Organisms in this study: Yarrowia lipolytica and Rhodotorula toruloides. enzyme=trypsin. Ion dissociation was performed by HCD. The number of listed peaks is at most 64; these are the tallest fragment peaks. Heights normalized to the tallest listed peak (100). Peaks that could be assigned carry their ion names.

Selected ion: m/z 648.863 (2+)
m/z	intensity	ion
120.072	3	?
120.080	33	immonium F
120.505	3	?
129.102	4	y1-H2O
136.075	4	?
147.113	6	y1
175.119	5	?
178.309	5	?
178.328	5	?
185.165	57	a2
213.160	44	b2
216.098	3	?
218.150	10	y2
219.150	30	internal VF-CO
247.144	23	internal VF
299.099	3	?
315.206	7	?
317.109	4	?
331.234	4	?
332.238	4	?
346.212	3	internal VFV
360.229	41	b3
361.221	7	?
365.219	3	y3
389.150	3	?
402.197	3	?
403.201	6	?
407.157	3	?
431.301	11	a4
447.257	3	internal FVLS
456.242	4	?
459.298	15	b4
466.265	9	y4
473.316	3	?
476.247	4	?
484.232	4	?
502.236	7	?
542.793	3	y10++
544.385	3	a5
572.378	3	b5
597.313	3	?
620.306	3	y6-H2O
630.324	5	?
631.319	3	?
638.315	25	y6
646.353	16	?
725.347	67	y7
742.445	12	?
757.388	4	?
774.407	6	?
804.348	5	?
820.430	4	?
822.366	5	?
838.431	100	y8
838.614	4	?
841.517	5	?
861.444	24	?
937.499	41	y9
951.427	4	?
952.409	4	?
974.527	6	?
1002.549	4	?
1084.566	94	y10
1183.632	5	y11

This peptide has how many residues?
Residues: 12.

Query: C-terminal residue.
Lysine (K)

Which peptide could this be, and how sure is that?
LVFVLSGDTFAK
ID confidence: 99%

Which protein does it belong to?
RHTO0S30e00738g1_1 (RHTO0S_30e00738g, A0A061BRM7, Rhodotorula toruloides), residues 145 to 156 (not unique: other genes encoding it, 3).

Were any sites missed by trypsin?
None present.

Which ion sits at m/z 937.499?
Peak m/z 937.499 -> y9: the last 9 residues (VLSGDTFAK), charge 1+.